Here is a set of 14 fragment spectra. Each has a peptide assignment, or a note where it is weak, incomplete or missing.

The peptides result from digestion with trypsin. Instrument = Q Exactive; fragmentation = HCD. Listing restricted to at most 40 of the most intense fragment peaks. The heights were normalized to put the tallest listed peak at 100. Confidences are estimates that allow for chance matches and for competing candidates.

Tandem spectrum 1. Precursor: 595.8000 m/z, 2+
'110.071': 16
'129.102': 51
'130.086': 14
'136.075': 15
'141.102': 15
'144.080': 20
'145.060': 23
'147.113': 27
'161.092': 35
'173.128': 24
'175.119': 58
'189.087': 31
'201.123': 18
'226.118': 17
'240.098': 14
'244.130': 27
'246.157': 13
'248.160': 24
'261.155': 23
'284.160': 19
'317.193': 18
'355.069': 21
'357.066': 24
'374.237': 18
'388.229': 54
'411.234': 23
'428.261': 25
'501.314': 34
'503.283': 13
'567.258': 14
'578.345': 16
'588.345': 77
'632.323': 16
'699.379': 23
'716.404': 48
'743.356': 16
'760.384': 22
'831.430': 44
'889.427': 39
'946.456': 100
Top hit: SGVDDQSIAAAR picked at isotope +1
Estimated probability: 99%
Calculated monoisotopic mass: 1188.5735 Da
Share of listed intensity explained: 51%
Residues whose order the peaks leave open: S1-G2
Annotated peaks:
'110.071': 16 [none]
'129.102': 51 [none]
'130.086': 14 [none]
'136.075': 15 [none]
'141.102': 15 [none]
'144.080': 20 [none]
'145.060': 23 [b(2)]
'147.113': 27 [none]
'161.092': 35 [none]
'173.128': 24 [int(SI-CO)]
'175.119': 58 [y(1)]
'189.087': 31 [none]
'201.123': 18 [int(SI)]
'226.118': 17 [b(3)-H2O]
'240.098': 14 [none]
'244.130': 27 [b(3)]
'246.157': 13 [y(2)]
'248.160': 24 [none]
'261.155': 23 [none]
'284.160': 19 [none]
'317.193': 18 [y(3)]
'355.069': 21 [none]
'357.066': 24 [none]
'374.237': 18 [none]
'388.229': 54 [y(4)]
'411.234': 23 [none]
'428.261': 25 [none]
'501.314': 34 [y(5)]
'503.283': 13 [none]
'567.258': 14 [none]
'578.345': 16 [none]
'588.345': 77 [y(6)]
'632.323': 16 [none]
'699.379': 23 [y(7)-NH3]
'716.404': 48 [y(7)]
'743.356': 16 [none]
'760.384': 22 [none]
'831.430': 44 [y(8)]
'889.427': 39 [none]
'946.456': 100 [y(9)]

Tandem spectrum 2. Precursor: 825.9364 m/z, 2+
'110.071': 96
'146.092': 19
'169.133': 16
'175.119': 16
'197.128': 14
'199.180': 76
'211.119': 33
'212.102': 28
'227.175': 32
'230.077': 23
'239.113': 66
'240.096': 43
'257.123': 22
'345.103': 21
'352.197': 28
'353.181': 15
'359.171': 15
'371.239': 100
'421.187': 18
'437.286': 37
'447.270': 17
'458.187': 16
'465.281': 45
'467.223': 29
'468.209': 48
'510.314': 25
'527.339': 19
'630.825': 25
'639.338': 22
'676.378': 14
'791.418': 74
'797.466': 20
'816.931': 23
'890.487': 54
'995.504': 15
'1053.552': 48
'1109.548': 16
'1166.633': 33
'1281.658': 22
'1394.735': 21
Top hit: QQLDLYVC(triox)LRPVR
Estimated probability: 90%
Calculated monoisotopic mass: 1649.8559 Da
Precursor error: +1.4 ppm
Share of listed intensity explained: 56%
Residues whose order the peaks leave open: C8-L9, P11-V12
Annotated peaks:
'110.071': 96 [none]
'146.092': 19 [none]
'169.133': 16 [int(PV-CO)]
'175.119': 16 [y(1)]
'197.128': 14 [int(PV)]
'199.180': 76 [none]
'211.119': 33 [none]
'212.102': 28 [none]
'227.175': 32 [none]
'230.077': 23 [none]
'239.113': 66 [b(2)-H2O]
'240.096': 43 [b(2)-NH3]
'257.123': 22 [b(2)]
'345.103': 21 [none]
'352.197': 28 [b(3)-H2O]
'353.181': 15 [b(3)-NH3]
'359.171': 15 [none]
'371.239': 100 [y(3)]
'421.187': 18 [int(C(triox)LR)]
'437.286': 37 [none]
'447.270': 17 [none]
'458.187': 16 [none]
'465.281': 45 [none]
'467.223': 29 [b(4)-H2O]
'468.209': 48 [b(4)-NH3]
'510.314': 25 [y(4)-NH3]
'527.339': 19 [y(4)]
'630.825': 25 [none]
'639.338': 22 [none]
'676.378': 14 [none]
'791.418': 74 [y(6)]
'797.466': 20 [none]
'816.931': 23 [precursor-H2O²⁺]
'890.487': 54 [y(7)]
'995.504': 15 [none]
'1053.552': 48 [y(8)]
'1109.548': 16 [none]
'1166.633': 33 [y(9)]
'1281.658': 22 [y(10)]
'1394.735': 21 [y(11)]

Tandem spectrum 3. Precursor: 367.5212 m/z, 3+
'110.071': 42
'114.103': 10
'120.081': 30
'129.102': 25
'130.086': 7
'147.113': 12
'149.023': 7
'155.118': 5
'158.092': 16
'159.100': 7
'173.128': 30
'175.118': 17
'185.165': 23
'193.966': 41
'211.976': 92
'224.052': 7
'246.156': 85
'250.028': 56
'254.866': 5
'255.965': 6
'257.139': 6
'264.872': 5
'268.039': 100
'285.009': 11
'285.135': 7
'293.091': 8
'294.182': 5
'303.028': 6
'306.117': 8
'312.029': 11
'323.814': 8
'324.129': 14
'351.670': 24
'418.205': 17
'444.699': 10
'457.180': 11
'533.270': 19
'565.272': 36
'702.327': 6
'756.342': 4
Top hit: VLGEHFGDAR
Estimated probability: 99%
Calculated monoisotopic mass: 1099.5411 Da
Precursor error: +0.6 ppm
Share of listed intensity explained: 40%
Residues whose order the peaks leave open: V1-L2, G3-E4, G7-D8
Annotated peaks:
'110.071': 42 [immonium H]
'114.103': 10 [none]
'120.081': 30 [immonium F]
'129.102': 25 [none]
'130.086': 7 [none]
'147.113': 12 [none]
'149.023': 7 [none]
'155.118': 5 [none]
'158.092': 16 [y(1)-NH3]
'159.100': 7 [none]
'173.128': 30 [none]
'175.118': 17 [y(1)]
'185.165': 23 [a(2)]
'193.966': 41 [none]
'211.976': 92 [none]
'224.052': 7 [none]
'246.156': 85 [y(2)]
'250.028': 56 [none]
'254.866': 5 [none]
'255.965': 6 [none]
'257.139': 6 [none]
'264.872': 5 [none]
'268.039': 100 [none]
'285.009': 11 [none]
'285.135': 7 [none]
'293.091': 8 [none]
'294.182': 5 [none]
'303.028': 6 [none]
'306.117': 8 [int(GEH-H2O)]
'312.029': 11 [none]
'323.814': 8 [none]
'324.129': 14 [int(GEH)]
'351.670': 24 [y(6)²⁺]
'418.205': 17 [y(4)]
'444.699': 10 [y(8)²⁺]
'457.180': 11 [int(HFGD)]
'533.270': 19 [none]
'565.272': 36 [y(5)]
'702.327': 6 [y(6)]
'756.342': 4 [none]

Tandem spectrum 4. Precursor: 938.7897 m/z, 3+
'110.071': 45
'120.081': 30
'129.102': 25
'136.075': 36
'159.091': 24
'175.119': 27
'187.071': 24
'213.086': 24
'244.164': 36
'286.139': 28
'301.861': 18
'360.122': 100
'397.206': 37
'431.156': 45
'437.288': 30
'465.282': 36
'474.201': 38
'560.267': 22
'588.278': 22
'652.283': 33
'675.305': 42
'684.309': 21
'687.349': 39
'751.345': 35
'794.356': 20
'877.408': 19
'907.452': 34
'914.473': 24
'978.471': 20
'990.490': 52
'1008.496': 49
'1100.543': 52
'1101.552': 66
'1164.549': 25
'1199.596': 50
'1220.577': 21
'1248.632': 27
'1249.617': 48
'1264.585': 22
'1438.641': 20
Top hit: YPLADYALTPDM(ox)AIVDANLVM(diox)NMPK
Estimated probability: 25%
Lower-ranked matches: YPLADYALTPDM(ox)AIVDANLVMNM(diox)PK, 15%; none of these, 60%
Same sequence; the site is what is uncertain.
Annotated peaks under the best match:
'110.071': 45 [none]
'120.081': 30 [none]
'129.102': 25 [y(1)-H2O]
'136.075': 36 [immonium Y]
'159.091': 24 [none]
'175.119': 27 [none]
'187.071': 24 [none]
'213.086': 24 [none]
'244.164': 36 [y(2)]
'286.139': 28 [int(VDA)]
'301.861': 18 [none]
'360.122': 100 [int(PDM(ox))]
'397.206': 37 [int(PLAD)]
'431.156': 45 [int(PDM(ox)A)]
'437.288': 30 [none]
'465.282': 36 [none]
'474.201': 38 [none]
'560.267': 22 [b(5)]
'588.278': 22 [none]
'652.283': 33 [y(5)]
'675.305': 42 [none]
'684.309': 21 [none]
'687.349': 39 [none]
'751.345': 35 [y(6)]
'794.356': 20 [none]
'877.408': 19 [none]
'907.452': 34 [b(8)]
'914.473': 24 [none]
'978.471': 20 [y(8)]
'990.490': 52 [b(9)-H2O]
'1008.496': 49 [b(9)]
'1100.543': 52 [none]
'1101.552': 66 [none]
'1164.549': 25 [none]
'1199.596': 50 [none]
'1220.577': 21 [b(11)]
'1248.632': 27 [none]
'1249.617': 48 [none]
'1264.585': 22 [none]
'1438.641': 20 [b(13)]

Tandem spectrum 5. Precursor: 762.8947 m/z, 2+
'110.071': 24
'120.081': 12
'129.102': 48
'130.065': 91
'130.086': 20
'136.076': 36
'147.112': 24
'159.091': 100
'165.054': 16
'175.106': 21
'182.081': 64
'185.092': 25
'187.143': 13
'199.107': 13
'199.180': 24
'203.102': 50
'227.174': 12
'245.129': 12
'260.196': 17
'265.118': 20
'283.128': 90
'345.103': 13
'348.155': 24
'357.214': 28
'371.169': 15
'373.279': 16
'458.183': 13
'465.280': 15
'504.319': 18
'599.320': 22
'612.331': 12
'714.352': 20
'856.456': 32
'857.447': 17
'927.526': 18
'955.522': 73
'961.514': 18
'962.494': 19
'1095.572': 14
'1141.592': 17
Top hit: KLDPTGPFVWTTY
Estimated probability: 99%
Calculated monoisotopic mass: 1523.7660 Da
Precursor error: +5.8 ppm
Share of listed intensity explained: 57%
Residues whose order the peaks leave open: K1-D3, P4-G6, P7-F8
Annotated peaks:
'110.071': 24 [none]
'120.081': 12 [immonium F]
'129.102': 48 [none]
'130.065': 91 [none]
'130.086': 20 [none]
'136.076': 36 [immonium Y]
'147.112': 24 [none]
'159.091': 100 [immonium W]
'165.054': 16 [none]
'175.106': 21 [int(TT-CO)]
'182.081': 64 [y(1)]
'185.092': 25 [int(TT-H2O)]
'187.143': 13 [none]
'199.107': 13 [int(PT)]
'199.180': 24 [none]
'203.102': 50 [int(TT)]
'227.174': 12 [none]
'245.129': 12 [int(PF)]
'260.196': 17 [none]
'265.118': 20 [y(2)-H2O]
'283.128': 90 [y(2)]
'345.103': 13 [none]
'348.155': 24 [none]
'357.214': 28 [b(3)]
'371.169': 15 [none]
'373.279': 16 [none]
'458.183': 13 [none]
'465.280': 15 [none]
'504.319': 18 [none]
'599.320': 22 [int(PTGPFV)]
'612.331': 12 [b(6)]
'714.352': 20 [none]
'856.456': 32 [b(8)]
'857.447': 17 [none]
'927.526': 18 [a(9)]
'955.522': 73 [b(9)]
'961.514': 18 [none]
'962.494': 19 [none]
'1095.572': 14 [none]
'1141.592': 17 [b(10)]

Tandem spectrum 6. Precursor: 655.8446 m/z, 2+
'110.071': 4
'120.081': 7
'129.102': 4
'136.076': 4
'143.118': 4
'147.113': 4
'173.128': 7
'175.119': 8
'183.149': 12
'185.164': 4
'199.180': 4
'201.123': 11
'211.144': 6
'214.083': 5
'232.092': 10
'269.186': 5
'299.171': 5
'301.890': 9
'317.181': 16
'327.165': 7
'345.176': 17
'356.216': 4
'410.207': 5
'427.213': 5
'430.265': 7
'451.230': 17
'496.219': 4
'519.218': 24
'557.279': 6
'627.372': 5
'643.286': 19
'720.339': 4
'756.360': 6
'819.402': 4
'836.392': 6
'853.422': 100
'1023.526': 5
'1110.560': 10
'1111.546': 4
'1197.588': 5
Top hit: ISSGLPIFAM(diox)SR
Estimated probability: 85%
Lower-ranked matches: none of these, 15%
Calculated monoisotopic mass: 1309.6700 Da
Precursor error: +3.5 ppm
Share of listed intensity explained: 66%
Residues whose order the peaks leave open: P6-I7, A9-S11
Annotated peaks:
'110.071': 4 [none]
'120.081': 7 [immonium F]
'129.102': 4 [none]
'136.076': 4 [none]
'143.118': 4 [none]
'147.113': 4 [none]
'173.128': 7 [a(2)]
'175.119': 8 [y(1)]
'183.149': 12 [int(LP-CO)]
'185.164': 4 [none]
'199.180': 4 [none]
'201.123': 11 [b(2)]
'211.144': 6 [int(LP)]
'214.083': 5 [int(SSG-H2O)]
'232.092': 10 [int(SSG)]
'269.186': 5 [none]
'299.171': 5 [none]
'301.890': 9 [none]
'317.181': 16 [a(4)]
'327.165': 7 [b(4)-H2O]
'345.176': 17 [b(4)]
'356.216': 4 [none]
'410.207': 5 [none]
'427.213': 5 [y(7)²⁺]
'430.265': 7 [none]
'451.230': 17 [none]
'496.219': 4 [y(4)]
'519.218': 24 [none]
'557.279': 6 [none]
'627.372': 5 [none]
'643.286': 19 [y(5)]
'720.339': 4 [none]
'756.360': 6 [none]
'819.402': 4 [none]
'836.392': 6 [y(7)-NH3]
'853.422': 100 [y(7)]
'1023.526': 5 [y(9)]
'1110.560': 10 [y(10)]
'1111.546': 4 [none]
'1197.588': 5 [y(11)]

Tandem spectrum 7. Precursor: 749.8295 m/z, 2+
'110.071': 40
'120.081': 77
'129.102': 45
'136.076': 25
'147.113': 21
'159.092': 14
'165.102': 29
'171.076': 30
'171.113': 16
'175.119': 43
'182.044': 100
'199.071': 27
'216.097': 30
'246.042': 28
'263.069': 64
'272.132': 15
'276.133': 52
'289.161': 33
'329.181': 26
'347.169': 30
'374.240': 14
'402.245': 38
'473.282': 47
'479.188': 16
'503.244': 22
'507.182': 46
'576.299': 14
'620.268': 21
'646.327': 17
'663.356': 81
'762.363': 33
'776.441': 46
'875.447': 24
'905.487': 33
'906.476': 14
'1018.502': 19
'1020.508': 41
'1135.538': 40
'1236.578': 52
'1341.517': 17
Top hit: DM(ox)TDDEIW(kyn)ALNR
Estimated probability: 90%
Calculated monoisotopic mass: 1497.6406 Da
Precursor error: +2.6 ppm
Share of listed intensity explained: 43%
Residues whose order the peaks leave open: D1-M2
Annotated peaks:
'110.071': 40 [none]
'120.081': 77 [none]
'129.102': 45 [none]
'136.076': 25 [none]
'147.113': 21 [none]
'159.092': 14 [immonium W]
'165.102': 29 [none]
'171.076': 30 [none]
'171.113': 16 [none]
'175.119': 43 [y(1)]
'182.044': 100 [none]
'199.071': 27 [b(2)-CH4SO]
'216.097': 30 [none]
'246.042': 28 [none]
'263.069': 64 [b(2)]
'272.132': 15 [y(2)-NH3]
'276.133': 52 [none]
'289.161': 33 [y(2)]
'329.181': 26 [none]
'347.169': 30 [none]
'374.240': 14 [none]
'402.245': 38 [y(3)]
'473.282': 47 [y(4)]
'479.188': 16 [none]
'503.244': 22 [none]
'507.182': 46 [none]
'576.299': 14 [none]
'620.268': 21 [none]
'646.327': 17 [y(5)-NH3]
'663.356': 81 [y(5)]
'762.363': 33 [none]
'776.441': 46 [y(6)]
'875.447': 24 [none]
'905.487': 33 [y(7)]
'906.476': 14 [none]
'1018.502': 19 [none]
'1020.508': 41 [y(8)]
'1135.538': 40 [y(9)]
'1236.578': 52 [y(10)]
'1341.517': 17 [none]

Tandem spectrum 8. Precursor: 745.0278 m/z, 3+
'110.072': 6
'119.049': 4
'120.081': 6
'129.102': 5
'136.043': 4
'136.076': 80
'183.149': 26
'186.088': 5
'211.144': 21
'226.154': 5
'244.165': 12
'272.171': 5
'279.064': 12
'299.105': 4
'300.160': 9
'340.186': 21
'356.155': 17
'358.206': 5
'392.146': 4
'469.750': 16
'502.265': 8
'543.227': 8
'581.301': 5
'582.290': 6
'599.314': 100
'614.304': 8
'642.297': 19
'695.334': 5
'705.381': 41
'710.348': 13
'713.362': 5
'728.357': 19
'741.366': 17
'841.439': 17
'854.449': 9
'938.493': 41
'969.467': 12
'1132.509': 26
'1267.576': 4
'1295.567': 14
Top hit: GQYGHIVIDM(ox)YPLEPGSNPK picked at isotope +2
Estimated probability: 80%
Lower-ranked matches: GQ(deam)YGHIVIDM(ox)YPLEPGSNPK picked at isotope +1, 5%; none of these, 15%
Either deamidation, or the instrument picked a heavier isotope.
Annotated peaks under the best match:
'110.072': 6 [immonium H]
'119.049': 4 [none]
'120.081': 6 [none]
'129.102': 5 [y(1)-H2O]
'136.043': 4 [none]
'136.076': 80 [immonium Y]
'183.149': 26 [int(PL-CO)]
'186.088': 5 [b(2)]
'211.144': 21 [int(PL)]
'226.154': 5 [y(2)-H2O]
'244.165': 12 [y(2)]
'272.171': 5 [none]
'279.064': 12 [none]
'299.105': 4 [none]
'300.160': 9 [y(6)²⁺]
'340.186': 21 [int(PLE)]
'356.155': 17 [int(PGSN)]
'358.206': 5 [y(3)]
'392.146': 4 [none]
'469.750': 16 [y(9)²⁺]
'502.265': 8 [y(5)]
'543.227': 8 [b(5)]
'581.301': 5 [y(6)-H2O]
'582.290': 6 [y(6)-NH3]
'599.314': 100 [y(6)]
'614.304': 8 [none]
'642.297': 19 [none]
'695.334': 5 [none]
'705.381': 41 [none]
'710.348': 13 [y(7)-H2O]
'713.362': 5 [none]
'728.357': 19 [y(7)]
'741.366': 17 [none]
'841.439': 17 [y(8)]
'854.449': 9 [none]
'938.493': 41 [y(9)]
'969.467': 12 [none]
'1132.509': 26 [none]
'1267.576': 4 [none]
'1295.567': 14 [none]

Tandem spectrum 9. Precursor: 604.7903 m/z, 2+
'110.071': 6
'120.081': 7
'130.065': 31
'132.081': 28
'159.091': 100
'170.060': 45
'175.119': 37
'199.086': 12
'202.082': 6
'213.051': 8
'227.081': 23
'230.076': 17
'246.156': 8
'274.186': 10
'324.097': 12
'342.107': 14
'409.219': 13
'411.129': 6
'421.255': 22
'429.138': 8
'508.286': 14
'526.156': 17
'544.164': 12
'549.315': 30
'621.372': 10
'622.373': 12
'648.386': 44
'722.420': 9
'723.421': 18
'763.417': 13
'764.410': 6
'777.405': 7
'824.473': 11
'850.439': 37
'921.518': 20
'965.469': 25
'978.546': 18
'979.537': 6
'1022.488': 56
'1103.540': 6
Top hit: WGDSDVQFVR
Estimated probability: 99%
Calculated monoisotopic mass: 1207.5622 Da
Precursor error: +3.2 ppm
Share of listed intensity explained: 49%
Residues whose order the peaks leave open: none
Annotated peaks:
'110.071': 6 [none]
'120.081': 7 [immonium F]
'130.065': 31 [none]
'132.081': 28 [none]
'159.091': 100 [immonium W]
'170.060': 45 [none]
'175.119': 37 [y(1)]
'199.086': 12 [none]
'202.082': 6 [none]
'213.051': 8 [none]
'227.081': 23 [none]
'230.076': 17 [none]
'246.156': 8 [none]
'274.186': 10 [y(2)]
'324.097': 12 [none]
'342.107': 14 [none]
'409.219': 13 [none]
'411.129': 6 [none]
'421.255': 22 [y(3)]
'429.138': 8 [none]
'508.286': 14 [none]
'526.156': 17 [none]
'544.164': 12 [none]
'549.315': 30 [y(4)]
'621.372': 10 [none]
'622.373': 12 [none]
'648.386': 44 [y(5)]
'722.420': 9 [none]
'723.421': 18 [none]
'763.417': 13 [y(6)]
'764.410': 6 [none]
'777.405': 7 [none]
'824.473': 11 [none]
'850.439': 37 [y(7)]
'921.518': 20 [none]
'965.469': 25 [y(8)]
'978.546': 18 [none]
'979.537': 6 [none]
'1022.488': 56 [y(9)]
'1103.540': 6 [none]

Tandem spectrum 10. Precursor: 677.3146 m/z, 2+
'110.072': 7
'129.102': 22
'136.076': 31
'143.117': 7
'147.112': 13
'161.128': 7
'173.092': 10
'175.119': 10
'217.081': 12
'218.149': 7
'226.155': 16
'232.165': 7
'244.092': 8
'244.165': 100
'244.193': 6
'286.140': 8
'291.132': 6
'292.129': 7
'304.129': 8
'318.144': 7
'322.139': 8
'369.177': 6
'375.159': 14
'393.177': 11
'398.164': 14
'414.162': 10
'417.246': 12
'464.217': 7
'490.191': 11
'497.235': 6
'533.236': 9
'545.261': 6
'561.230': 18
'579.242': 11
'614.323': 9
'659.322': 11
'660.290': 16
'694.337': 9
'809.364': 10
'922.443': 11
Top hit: TN(deam)SQLDTAYDPK
Estimated probability: 98%
Calculated monoisotopic mass: 1352.6096 Da
Precursor error: +3.7 ppm
Share of listed intensity explained: 52%
Residues whose order the peaks leave open: T1-N2, S3-Q4, T7-D10
Annotated peaks:
'110.072': 7 [none]
'129.102': 22 [y(1)-H2O]
'136.076': 31 [immonium Y]
'143.117': 7 [none]
'147.112': 13 [y(1)]
'161.128': 7 [none]
'173.092': 10 [int(TA)]
'175.119': 10 [none]
'217.081': 12 [b(2)]
'218.149': 7 [none]
'226.155': 16 [y(2)-H2O]
'232.165': 7 [none]
'244.092': 8 [none]
'244.165': 100 [y(2)]
'244.193': 6 [none]
'286.140': 8 [none]
'291.132': 6 [none]
'292.129': 7 [none]
'304.129': 8 [none]
'318.144': 7 [none]
'322.139': 8 [none]
'369.177': 6 [none]
'375.159': 14 [none]
'393.177': 11 [none]
'398.164': 14 [none]
'414.162': 10 [b(4)-H2O]
'417.246': 12 [none]
'464.217': 7 [none]
'490.191': 11 [none]
'497.235': 6 [none]
'533.236': 9 [none]
'545.261': 6 [b(5)]
'561.230': 18 [none]
'579.242': 11 [none]
'614.323': 9 [none]
'659.322': 11 [none]
'660.290': 16 [b(6)]
'694.337': 9 [y(6)]
'809.364': 10 [y(7)]
'922.443': 11 [y(8)]

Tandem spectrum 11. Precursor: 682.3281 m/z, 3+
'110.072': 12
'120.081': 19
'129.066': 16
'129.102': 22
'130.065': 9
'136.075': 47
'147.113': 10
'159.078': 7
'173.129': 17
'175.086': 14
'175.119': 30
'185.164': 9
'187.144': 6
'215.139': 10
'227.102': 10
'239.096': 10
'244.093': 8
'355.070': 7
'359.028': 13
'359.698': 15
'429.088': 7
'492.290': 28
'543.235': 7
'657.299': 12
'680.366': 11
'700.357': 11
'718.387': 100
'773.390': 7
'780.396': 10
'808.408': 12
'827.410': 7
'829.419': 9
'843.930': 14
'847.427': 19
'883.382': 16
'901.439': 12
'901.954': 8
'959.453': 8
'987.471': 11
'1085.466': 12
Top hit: AGDDAARPEW(ox)LEPEFGIR
Estimated probability: 75%
Lower-ranked matches: none of these, 25%
Annotated peaks:
'110.072': 12 [none]
'120.081': 19 [immonium F]
'129.066': 16 [b(2)]
'129.102': 22 [none]
'130.065': 9 [none]
'136.075': 47 [none]
'147.113': 10 [none]
'159.078': 7 [none]
'173.129': 17 [none]
'175.086': 14 [none]
'175.119': 30 [y(1)]
'185.164': 9 [none]
'187.144': 6 [none]
'215.139': 10 [none]
'227.102': 10 [int(PE)]
'239.096': 10 [none]
'244.093': 8 [b(3)]
'355.070': 7 [none]
'359.028': 13 [none]
'359.698': 15 [y(6)²⁺]
'429.088': 7 [none]
'492.290': 28 [y(4)]
'543.235': 7 [b(10)²⁺]
'657.299': 12 [b(7)]
'680.366': 11 [none]
'700.357': 11 [none]
'718.387': 100 [y(6)]
'773.390': 7 [none]
'780.396': 10 [none]
'808.408': 12 [y(13)²⁺]
'827.410': 7 [none]
'829.419': 9 [y(7)-H2O]
'843.930': 14 [y(14)²⁺]
'847.427': 19 [y(7)]
'883.382': 16 [b(9)]
'901.439': 12 [y(15)²⁺]
'901.954': 8 [none]
'959.453': 8 [none]
'987.471': 11 [y(17)²⁺]
'1085.466': 12 [b(10)]

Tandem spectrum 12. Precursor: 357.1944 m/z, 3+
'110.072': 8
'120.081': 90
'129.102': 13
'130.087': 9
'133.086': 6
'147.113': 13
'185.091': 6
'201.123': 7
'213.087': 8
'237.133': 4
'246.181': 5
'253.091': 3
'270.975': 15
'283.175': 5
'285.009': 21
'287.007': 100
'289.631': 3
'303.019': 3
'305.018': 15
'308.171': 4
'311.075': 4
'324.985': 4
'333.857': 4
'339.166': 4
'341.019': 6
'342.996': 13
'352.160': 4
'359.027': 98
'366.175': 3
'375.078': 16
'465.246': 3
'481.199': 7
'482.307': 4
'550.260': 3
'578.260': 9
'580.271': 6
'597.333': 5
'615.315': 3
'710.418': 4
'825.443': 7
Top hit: FPDLN(deam)HVVK
Estimated probability: 95%
Calculated monoisotopic mass: 1068.5604 Da
Precursor error: +0.9 ppm
Share of listed intensity explained: 32%
Residues whose order the peaks leave open: H6-V7
Annotated peaks:
'110.072': 8 [immonium H]
'120.081': 90 [immonium F]
'129.102': 13 [y(1)-H2O]
'130.087': 9 [y(1)-NH3]
'133.086': 6 [none]
'147.113': 13 [y(1)]
'185.091': 6 [none]
'201.123': 7 [none]
'213.087': 8 [none]
'237.133': 4 [none]
'246.181': 5 [y(2)]
'253.091': 3 [none]
'270.975': 15 [none]
'283.175': 5 [none]
'285.009': 21 [none]
'287.007': 100 [none]
'289.631': 3 [none]
'303.019': 3 [none]
'305.018': 15 [none]
'308.171': 4 [y(8)³⁺]
'311.075': 4 [none]
'324.985': 4 [none]
'333.857': 4 [none]
'339.166': 4 [none]
'341.019': 6 [none]
'342.996': 13 [none]
'352.160': 4 [int(N(deam)HV)]
'359.027': 98 [none]
'366.175': 3 [int(LN(deam)H)]
'375.078': 16 [none]
'465.246': 3 [int(LN(deam)HV)]
'481.199': 7 [none]
'482.307': 4 [y(4)]
'550.260': 3 [none]
'578.260': 9 [none]
'580.271': 6 [none]
'597.333': 5 [y(5)]
'615.315': 3 [none]
'710.418': 4 [y(6)]
'825.443': 7 [y(7)]

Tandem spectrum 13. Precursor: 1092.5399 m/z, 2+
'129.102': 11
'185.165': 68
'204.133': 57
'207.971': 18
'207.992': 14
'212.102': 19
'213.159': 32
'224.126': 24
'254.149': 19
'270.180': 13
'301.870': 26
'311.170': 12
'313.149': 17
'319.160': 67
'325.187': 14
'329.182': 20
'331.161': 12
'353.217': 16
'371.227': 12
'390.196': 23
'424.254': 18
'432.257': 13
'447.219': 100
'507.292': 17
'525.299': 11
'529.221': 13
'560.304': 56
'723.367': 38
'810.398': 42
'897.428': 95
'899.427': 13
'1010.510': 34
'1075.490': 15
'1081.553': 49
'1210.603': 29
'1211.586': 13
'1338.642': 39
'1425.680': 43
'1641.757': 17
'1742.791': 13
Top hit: VIGTATSESGAEAISSYLGAN(deam)GK
Estimated probability: 99%
Calculated monoisotopic mass: 2183.0594 Da
Precursor error: +2.7 ppm
Share of listed intensity explained: 77%
Residues whose order the peaks leave open: V1-I2, S7-E8, G10-A11, G22-K23
Annotated peaks:
'129.102': 11 [y(1)-H2O]
'185.165': 68 [a(2)]
'204.133': 57 [y(2)]
'207.971': 18 [none]
'207.992': 14 [none]
'212.102': 19 [none]
'213.159': 32 [b(2)]
'224.126': 24 [none]
'254.149': 19 [none]
'270.180': 13 [b(3)]
'301.870': 26 [none]
'311.170': 12 [none]
'313.149': 17 [none]
'319.160': 67 [y(3)]
'325.187': 14 [none]
'329.182': 20 [none]
'331.161': 12 [int(GTAT)]
'353.217': 16 [b(4)-H2O]
'371.227': 12 [b(4)]
'390.196': 23 [y(4)]
'424.254': 18 [b(5)-H2O]
'432.257': 13 [none]
'447.219': 100 [y(5)]
'507.292': 17 [none]
'525.299': 11 [b(6)-H2O]
'529.221': 13 [none]
'560.304': 56 [y(6)]
'723.367': 38 [y(7)]
'810.398': 42 [y(8)]
'897.428': 95 [y(9)]
'899.427': 13 [none]
'1010.510': 34 [y(10)]
'1075.490': 15 [none]
'1081.553': 49 [y(11)]
'1210.603': 29 [y(12)]
'1211.586': 13 [none]
'1338.642': 39 [y(14)]
'1425.680': 43 [y(15)]
'1641.757': 17 [y(17)]
'1742.791': 13 [y(18)]

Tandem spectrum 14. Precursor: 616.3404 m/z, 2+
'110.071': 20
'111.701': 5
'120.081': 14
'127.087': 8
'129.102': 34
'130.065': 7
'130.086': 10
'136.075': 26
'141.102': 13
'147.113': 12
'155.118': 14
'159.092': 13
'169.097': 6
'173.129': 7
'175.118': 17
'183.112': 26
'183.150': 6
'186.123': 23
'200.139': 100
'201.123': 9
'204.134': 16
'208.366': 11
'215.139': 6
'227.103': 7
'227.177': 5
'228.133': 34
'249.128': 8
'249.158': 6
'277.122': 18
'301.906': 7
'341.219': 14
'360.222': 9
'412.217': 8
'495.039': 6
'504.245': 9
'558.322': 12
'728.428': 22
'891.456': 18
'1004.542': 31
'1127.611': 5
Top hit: NILM(diox)IGPTGVGK
Estimated probability: 90%
Calculated monoisotopic mass: 1230.6642 Da
Precursor error: +1.7 ppm
Share of listed intensity explained: 61%
Residues whose order the peaks leave open: N1-I2, I5-G6, P7-T8, G9-V10
Annotated peaks:
'110.071': 20 [none]
'111.701': 5 [none]
'120.081': 14 [none]
'127.087': 8 [none]
'129.102': 34 [y(1)-H2O]
'130.065': 7 [none]
'130.086': 10 [y(1)-NH3]
'136.075': 26 [none]
'141.102': 13 [none]
'147.113': 12 [y(1)]
'155.118': 14 [none]
'159.092': 13 [none]
'169.097': 6 [none]
'173.129': 7 [none]
'175.118': 17 [none]
'183.112': 26 [none]
'183.150': 6 [none]
'186.123': 23 [y(2)-H2O]
'200.139': 100 [a(2)]
'201.123': 9 [none]
'204.134': 16 [y(2)]
'208.366': 11 [none]
'215.139': 6 [none]
'227.103': 7 [none]
'227.177': 5 [int(IL)]
'228.133': 34 [b(2)]
'249.128': 8 [int(LM(diox)-CO)]
'249.158': 6 [none]
'277.122': 18 [int(LM(diox))]
'301.906': 7 [none]
'341.219': 14 [b(3)]
'360.222': 9 [y(4)]
'412.217': 8 [int(PTGVG)]
'495.039': 6 [none]
'504.245': 9 [b(4)]
'558.322': 12 [y(6)]
'728.428': 22 [y(8)]
'891.456': 18 [y(9)]
'1004.542': 31 [y(10)]
'1127.611': 5 [none]